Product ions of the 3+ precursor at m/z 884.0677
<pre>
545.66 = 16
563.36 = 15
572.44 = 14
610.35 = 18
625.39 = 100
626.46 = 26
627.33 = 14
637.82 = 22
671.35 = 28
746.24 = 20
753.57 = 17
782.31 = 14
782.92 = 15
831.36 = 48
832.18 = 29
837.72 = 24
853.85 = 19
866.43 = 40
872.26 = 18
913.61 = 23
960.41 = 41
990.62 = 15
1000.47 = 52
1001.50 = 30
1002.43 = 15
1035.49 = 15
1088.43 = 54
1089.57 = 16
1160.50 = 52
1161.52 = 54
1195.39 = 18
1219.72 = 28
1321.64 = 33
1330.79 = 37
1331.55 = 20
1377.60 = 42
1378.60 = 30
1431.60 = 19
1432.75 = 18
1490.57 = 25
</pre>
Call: [Carbamidomethyl]-GAVRDDC[Carbamidomethyl]EQMTGLC[Carbamidomethyl]SC[Carbamidomethyl]KPGVAGPK 0.65
Neutral mass: 2649.181 Da
Marked peaks: b10^2+ = 610.35 | y7 = 625.39 | y7 isotope = 626.46 | y12^2+ = 637.82 | b6 = 671.35 | b13^2+ = 746.24 | y8 = 753.57 | y15^2+ = 782.31 | b7 = 831.36 | b7 isotope = 832.18 | y9 = 913.61 | b8 = 960.41 | y18^2+ = 990.62 | y10 = 1000.47 | y10 isotope = 1001.50 | b9 = 1088.43 | b9 isotope = 1089.57 | y11 = 1160.50 | b10 = 1219.72 | y13 = 1330.79 | b12 = 1377.60 | b12 isotope = 1378.60 | y14 = 1431.60 | y14 isotope = 1432.75 | b13 = 1490.57

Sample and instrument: The biological source of the sample is Canis lupus familiaris. Conditions of this sample: strain: MDCK; material: extracellular vesicles from conditioned medium; medium: MEM with 5% exosome-depleted FBS; extract: ultracentrifugation pellet, tryptic digest. The digestion used trypsin. Instrument | LTQ Orbitrap Elite. Expect fragment mass errors of up to 0.5 m/z.